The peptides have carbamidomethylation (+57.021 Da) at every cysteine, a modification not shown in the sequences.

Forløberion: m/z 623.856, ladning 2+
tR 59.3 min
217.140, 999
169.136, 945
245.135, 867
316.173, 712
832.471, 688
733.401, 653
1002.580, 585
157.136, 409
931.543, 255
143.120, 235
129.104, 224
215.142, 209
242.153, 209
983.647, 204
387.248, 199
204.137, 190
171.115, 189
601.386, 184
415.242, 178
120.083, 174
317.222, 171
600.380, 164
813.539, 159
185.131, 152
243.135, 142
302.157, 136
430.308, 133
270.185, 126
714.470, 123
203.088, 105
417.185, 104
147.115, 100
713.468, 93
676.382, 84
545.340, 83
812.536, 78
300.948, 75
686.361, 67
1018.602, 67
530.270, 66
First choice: LMAVVGMDLLGK
Probability: 99%
Modifications: none; Formula: C55H99N13O15S2; Cleavages seen: 10 of 11; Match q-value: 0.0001; Residues whose order the peaks leave open: L1-M2
Fragment annotation:
217.140, 999 "a(2)"
169.136, 945 "?"
245.135, 867 "b(2)"
316.173, 712 "b(3)"
832.471, 688 "y(8)"
733.401, 653 "y(7)"
1002.580, 585 "y(10)"
157.136, 409 "?"
931.543, 255 "y(9)"
143.120, 235 "internal AV-CO"
129.104, 224 "y(1)-H2O"
215.142, 209 "?"
242.153, 209 "?"
983.647, 204 "?"
387.248, 199 "a(4)"
204.137, 190 "y(2)"
171.115, 189 "internal AV"
601.386, 184 "?"
415.242, 178 "b(4)"
120.083, 174 "?"
317.222, 171 "y(3)"
600.380, 164 "?"
813.539, 159 "?"
185.131, 152 "?"
243.135, 142 "?"
302.157, 136 "internal MAV"
430.308, 133 "y(4)"
270.185, 126 "internal AVV"
714.470, 123 "?"
203.088, 105 "internal MA"
417.185, 104 "internal GMDL"
147.115, 100 "y(1)"
713.468, 93 "?"
676.382, 84 "y(6)"
545.340, 83 "y(5)"
812.536, 78 "?"
300.948, 75 "?"
686.361, 67 "?"
1018.602, 67 "?"
530.270, 66 "?"

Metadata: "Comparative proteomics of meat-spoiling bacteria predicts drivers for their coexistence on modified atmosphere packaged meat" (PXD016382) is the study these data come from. The sample: material: bacterial cells; medium: meat simulation medium; time: exponential growth phase. Protease for the digest: trypsin. The instrument was Q Exactive HF-X, and the fragmentation method was HCD.